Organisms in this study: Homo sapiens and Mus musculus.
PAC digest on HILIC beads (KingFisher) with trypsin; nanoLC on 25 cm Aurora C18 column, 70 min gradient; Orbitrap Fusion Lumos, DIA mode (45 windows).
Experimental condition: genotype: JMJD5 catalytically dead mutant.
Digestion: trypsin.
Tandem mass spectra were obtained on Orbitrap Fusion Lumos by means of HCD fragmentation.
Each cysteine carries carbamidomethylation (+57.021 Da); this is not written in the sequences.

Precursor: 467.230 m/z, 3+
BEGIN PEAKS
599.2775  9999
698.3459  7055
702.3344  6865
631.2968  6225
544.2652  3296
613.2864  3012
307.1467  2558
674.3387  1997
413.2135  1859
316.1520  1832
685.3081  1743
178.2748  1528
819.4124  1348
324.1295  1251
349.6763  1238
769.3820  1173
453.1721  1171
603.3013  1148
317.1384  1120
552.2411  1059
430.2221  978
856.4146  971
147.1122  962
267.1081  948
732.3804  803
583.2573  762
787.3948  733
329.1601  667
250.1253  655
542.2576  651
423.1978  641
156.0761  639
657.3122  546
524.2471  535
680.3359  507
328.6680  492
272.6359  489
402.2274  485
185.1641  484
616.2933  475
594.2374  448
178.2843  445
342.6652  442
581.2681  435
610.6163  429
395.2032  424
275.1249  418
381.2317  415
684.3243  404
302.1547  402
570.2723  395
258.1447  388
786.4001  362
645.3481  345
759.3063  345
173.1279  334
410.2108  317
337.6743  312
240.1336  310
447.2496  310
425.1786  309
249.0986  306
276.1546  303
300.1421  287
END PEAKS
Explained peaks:
- y1+, 147.1122
- y2+, 276.1546
- y3+, 413.2135
- y4+, 542.2576
- y5+, 599.2775
- y5++, 300.1421
- y6+, 698.3459
- y6++, 349.6763
- y7+, 769.3820
- y8+, 856.4146
- b2+, 317.1384
- b3+, 430.2221
- b4+, 544.2652
- b4++, 272.6359
- b5+, 631.2968
- b5++, 316.1520
- b6+, 702.3344
- y2-H2O+, 258.1447
- y3-H2O+, 395.2032
- y4-H2O+, 524.2471
- y5-H2O+, 581.2681
- y6-H2O+, 680.3359
- b5-H2O+, 613.2864
- b5-H2O++, 307.1467
- b6-H2O+, 684.3243
- b6-NH3+, 685.3081
- b6-H2O++, 342.6652
- a3+, 402.2274
- a5+, 603.3013
- a6+, 674.3387
- internal EH-H2O, 249.0986
- internal EH, 267.1081
- internal GEH, 324.1295
- internal VGEH, 423.1978
- internal GEHE, 453.1721
Top candidate: RCLNSAVGEHEK
Certainty: 99%
Mods: only the fixed ones; Calculated monoisotopic mass: 1398.6674 Da; Matched intensity: 80%; Protein: Abnormal spindle-like microcephaly-associated protein (ASPM, Q8IZT6); Position in protein: 519-530; Taxon: Homo sapiens; Precursor neutral mass: 1398.668 Da; Order not shown by the fragments: R1-C2